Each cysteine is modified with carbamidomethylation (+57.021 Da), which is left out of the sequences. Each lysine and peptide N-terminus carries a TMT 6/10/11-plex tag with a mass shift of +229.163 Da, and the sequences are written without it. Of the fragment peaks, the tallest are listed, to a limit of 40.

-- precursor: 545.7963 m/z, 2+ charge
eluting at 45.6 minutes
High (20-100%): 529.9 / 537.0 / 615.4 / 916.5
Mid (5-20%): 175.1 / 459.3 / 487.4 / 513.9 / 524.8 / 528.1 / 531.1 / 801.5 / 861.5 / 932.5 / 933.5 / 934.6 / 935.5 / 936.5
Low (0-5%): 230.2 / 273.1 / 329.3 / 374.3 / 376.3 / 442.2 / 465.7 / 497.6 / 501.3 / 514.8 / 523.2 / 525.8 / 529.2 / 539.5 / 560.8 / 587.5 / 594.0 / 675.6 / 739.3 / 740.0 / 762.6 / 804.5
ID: GSLQWDR (confidence 99%)
Modifications: only the fixed ones | Formula: C45[13C]4H76N13[15N]O14 | Calculated monoisotopic mass: 1089.5770 Da | Precursor mass error: +1.0 ppm | Matched intensity: 44% | Protein's organism: Homo sapiens | Order not shown by the fragments: none
Annotation:
* 175.1 = y1
* 273.1 = y2-NH3
* 374.3 = b2
* 459.3 = y3-NH3 or a3
* 487.4 = b3
* 537.0 = prec-H2O 2+
* 615.4 = b4
* 801.5 = b5
* 804.5 = y6
* 916.5 = b6

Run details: Material from Homo sapiens was analysed. Sample details: run type: fraction series; strain: Jurkat; material: cells; health: T-cell acute lymphoblastic leukemia cell line; time: 4 hours; tmt channels: vehicle (DMSO) x3, ALV1 1 µM, ALV2 1 µM; fraction: 20. Proteins were digested with trypsin. Fragmentation by CID; spectra measured on Orbitrap Fusion Lumos. Expect fragment mass errors of up to 0.5 m/z.